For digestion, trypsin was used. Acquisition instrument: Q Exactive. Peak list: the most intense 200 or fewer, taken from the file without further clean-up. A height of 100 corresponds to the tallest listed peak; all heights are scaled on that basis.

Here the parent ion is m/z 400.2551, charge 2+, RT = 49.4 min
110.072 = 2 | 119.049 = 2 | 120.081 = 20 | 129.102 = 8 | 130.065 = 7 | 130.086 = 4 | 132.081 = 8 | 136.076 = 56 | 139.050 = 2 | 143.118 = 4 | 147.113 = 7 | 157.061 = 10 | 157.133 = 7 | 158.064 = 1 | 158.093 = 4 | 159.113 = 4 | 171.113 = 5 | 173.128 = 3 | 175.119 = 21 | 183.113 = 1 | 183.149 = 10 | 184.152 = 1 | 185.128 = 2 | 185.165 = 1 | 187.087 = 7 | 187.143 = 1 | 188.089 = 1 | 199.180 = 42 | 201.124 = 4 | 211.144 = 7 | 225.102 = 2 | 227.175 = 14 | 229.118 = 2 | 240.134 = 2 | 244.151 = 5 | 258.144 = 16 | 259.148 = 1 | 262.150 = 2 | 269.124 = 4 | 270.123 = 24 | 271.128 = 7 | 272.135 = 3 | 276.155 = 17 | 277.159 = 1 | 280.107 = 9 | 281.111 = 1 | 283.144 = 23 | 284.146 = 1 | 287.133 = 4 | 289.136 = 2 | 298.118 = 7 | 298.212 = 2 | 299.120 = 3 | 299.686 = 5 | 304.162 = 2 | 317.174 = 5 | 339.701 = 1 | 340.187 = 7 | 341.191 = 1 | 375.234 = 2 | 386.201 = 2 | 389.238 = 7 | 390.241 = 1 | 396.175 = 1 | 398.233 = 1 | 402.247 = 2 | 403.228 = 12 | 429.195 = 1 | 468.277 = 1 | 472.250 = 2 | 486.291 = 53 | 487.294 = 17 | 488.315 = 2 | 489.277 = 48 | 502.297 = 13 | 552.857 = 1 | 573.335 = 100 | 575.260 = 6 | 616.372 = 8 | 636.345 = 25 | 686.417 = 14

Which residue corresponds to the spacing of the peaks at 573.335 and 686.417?
gap=113.082; residue=leucine or isoleucine (L/I); residue mass=113.084

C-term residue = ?
That is arginine (R).

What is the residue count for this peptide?
The peptide is 7 residues long.

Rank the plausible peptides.
LLAVVER
Est. probability: 0.99

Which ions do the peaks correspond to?
y1 at 175.12, y2 at 304.16, y3 at 403.23, y4 at 502.30, y5 at 573.34, y6 at 686.42, b2 at 227.18, b3 at 298.21, y1-NH3 at 158.09, y2-NH3 at 287.13, y3-NH3 at 386.20, a2 at 199.18

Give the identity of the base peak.
At m/z 573.335 the ion is y5, which denotes the last 5 residues (AVVER), charge 1+.